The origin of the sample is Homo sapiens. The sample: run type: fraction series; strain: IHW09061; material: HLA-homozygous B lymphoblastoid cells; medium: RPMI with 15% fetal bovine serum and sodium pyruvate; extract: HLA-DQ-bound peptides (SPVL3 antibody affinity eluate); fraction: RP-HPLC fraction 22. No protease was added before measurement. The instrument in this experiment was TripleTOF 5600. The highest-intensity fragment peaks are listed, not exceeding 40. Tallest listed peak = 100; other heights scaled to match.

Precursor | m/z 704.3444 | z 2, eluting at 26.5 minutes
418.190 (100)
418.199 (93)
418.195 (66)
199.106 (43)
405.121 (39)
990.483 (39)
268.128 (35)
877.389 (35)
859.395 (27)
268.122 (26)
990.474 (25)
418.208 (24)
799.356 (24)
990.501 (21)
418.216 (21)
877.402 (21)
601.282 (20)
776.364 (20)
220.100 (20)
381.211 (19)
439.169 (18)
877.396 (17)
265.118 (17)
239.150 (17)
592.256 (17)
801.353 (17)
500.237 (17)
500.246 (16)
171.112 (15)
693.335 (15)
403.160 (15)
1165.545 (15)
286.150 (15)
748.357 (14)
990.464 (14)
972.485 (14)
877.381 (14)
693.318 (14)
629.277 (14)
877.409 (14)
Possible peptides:
1. TPSISDFEIPTSN | near certain, 99%
Modified residues: none
Calculated mass: 1406.6565 Da
Error: +12.6 ppm
Bond coverage: 7 of 12
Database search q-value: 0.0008
Protein match: T-lymphocyte activation antigen CD80 (CD80, P33681)
Taxon: Homo sapiens
Measured neutral mass: 1406.674 Da
Labelled peaks: 171.112 a2; 199.106 b2; 220.100 y2; 268.128 b3-H2O; 286.150 b3; 381.211 b4-H2O; 418.195 y4; 500.237 int. PSISD; 601.282 b6; 748.357 b7; 859.395 b8-H2O; 877.396 b8; 972.485 b9-H2O; 990.474 b9